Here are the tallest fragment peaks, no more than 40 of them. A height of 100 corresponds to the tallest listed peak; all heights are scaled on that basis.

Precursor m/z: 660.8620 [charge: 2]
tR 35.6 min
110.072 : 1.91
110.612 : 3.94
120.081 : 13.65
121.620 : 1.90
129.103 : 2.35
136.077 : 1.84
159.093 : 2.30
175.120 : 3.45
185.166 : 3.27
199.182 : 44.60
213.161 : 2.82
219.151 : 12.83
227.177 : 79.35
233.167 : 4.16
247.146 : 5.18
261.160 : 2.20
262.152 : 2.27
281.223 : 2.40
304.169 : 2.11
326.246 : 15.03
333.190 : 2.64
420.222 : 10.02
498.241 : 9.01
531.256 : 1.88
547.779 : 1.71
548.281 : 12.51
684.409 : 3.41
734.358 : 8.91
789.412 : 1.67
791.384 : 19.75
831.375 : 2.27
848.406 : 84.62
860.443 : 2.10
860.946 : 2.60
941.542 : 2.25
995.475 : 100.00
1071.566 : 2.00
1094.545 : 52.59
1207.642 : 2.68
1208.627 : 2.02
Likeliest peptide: LLVFGGWQSASR
P(correct): 99%
Modified residues: none
Chemical formula: C61H93N17O16
Calculated mass: 1319.6986 Da
Precursor mass error: +8.2 ppm
Share of listed intensity explained: 93%
Protein match: Electron transfer flavoprotein subunit beta (C3Y92_01765, A0A4P6HH11)
Location: 123-134
Measured neutral mass: 1319.709 Da
Assigned peaks: 120.08: immonium F | 159.09: immonium W | 175.12: y(1) | 185.17: internal LV-CO | 199.18: a(2) | 213.16: internal LV | 219.15: internal VF-CO | 227.18: b(2) | 247.15: internal VF | 262.15: y(2) | 304.17: internal VFG | 326.25: b(3) | 333.19: y(3) | 420.22: y(4) | 498.24: y(9)^2 | 531.26: y(5)-NH3 | 547.78: y(10)^2 | 548.28: y(5) | 734.36: y(6) | 791.38: y(7) | 831.38: y(8)-NH3 | 848.41: y(8) | 995.48: y(9) | 1094.55: y(10)

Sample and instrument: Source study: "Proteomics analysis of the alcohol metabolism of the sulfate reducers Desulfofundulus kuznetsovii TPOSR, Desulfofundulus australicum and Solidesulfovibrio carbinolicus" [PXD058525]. Recorded for this sample: material: cells; genotype: wild type; treatment: electron donor: methanol; dose: 20 mM; medium: sulfate basal medium with cobalt and vitamin B12; time: mid-exponential phase. Proteolytic enzyme: trypsin. Acquisition details: instrument Orbitrap Exploris 480, fragmentation HCD.